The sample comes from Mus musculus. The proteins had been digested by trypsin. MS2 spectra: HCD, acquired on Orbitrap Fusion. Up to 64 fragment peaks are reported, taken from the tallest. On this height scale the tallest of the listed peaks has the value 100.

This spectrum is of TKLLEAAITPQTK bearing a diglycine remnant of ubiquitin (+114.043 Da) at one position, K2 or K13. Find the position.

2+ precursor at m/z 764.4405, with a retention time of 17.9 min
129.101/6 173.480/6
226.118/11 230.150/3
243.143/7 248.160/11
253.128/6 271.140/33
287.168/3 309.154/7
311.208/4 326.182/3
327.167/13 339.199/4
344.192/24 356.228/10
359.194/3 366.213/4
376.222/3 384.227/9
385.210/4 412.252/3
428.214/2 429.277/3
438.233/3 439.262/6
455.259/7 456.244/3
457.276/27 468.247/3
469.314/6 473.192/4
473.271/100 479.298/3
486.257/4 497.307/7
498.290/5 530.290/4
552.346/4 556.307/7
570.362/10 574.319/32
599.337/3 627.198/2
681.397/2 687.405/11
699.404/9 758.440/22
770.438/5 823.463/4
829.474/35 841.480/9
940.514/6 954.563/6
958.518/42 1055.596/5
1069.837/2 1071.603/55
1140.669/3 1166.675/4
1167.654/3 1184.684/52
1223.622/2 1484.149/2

Putting the modification on K2 matches y_4 at 473.271, y_10 at 1071.603 and y_11 at 1184.684; putting it on K13 does not. The site turns out to be K2: TK[+114.0429]LLEAAITPQTK.

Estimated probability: 99%
Annotated peaks:
473.271 y_4
1071.603 y_10
1184.684 y_11
958.518 y_9
829.474 y_8
574.319 y_5
457.276 b_3
344.192 b_2
758.440 y_7
327.167 b_2-NH3
248.160 y_2
226.118 internal PQ
687.405 y_6
356.228 internal K[+114.0429]L
570.362 b_4
841.480 b_7
699.404 b_5
556.307 y_5-H2O
455.259 y_4-H2O
940.514 y_9-H2O
469.314 internal K[+114.0429]LL
954.563 b_8
129.101 y_1-H2O
439.262 b_3-H2O
1055.596 b_9
770.438 b_6
385.210 internal LEAA
823.463 b_7-H2O
552.346 b_4-H2O
1166.675 y_11-H2O
230.150 y_2-H2O
359.194 y_3-NH3
1167.654 y_11-NH3
456.244 y_4-NH3
376.222 y_3
429.277 a_3
326.182 b_2-H2O
428.214 internal TPQT
681.397 b_5-H2O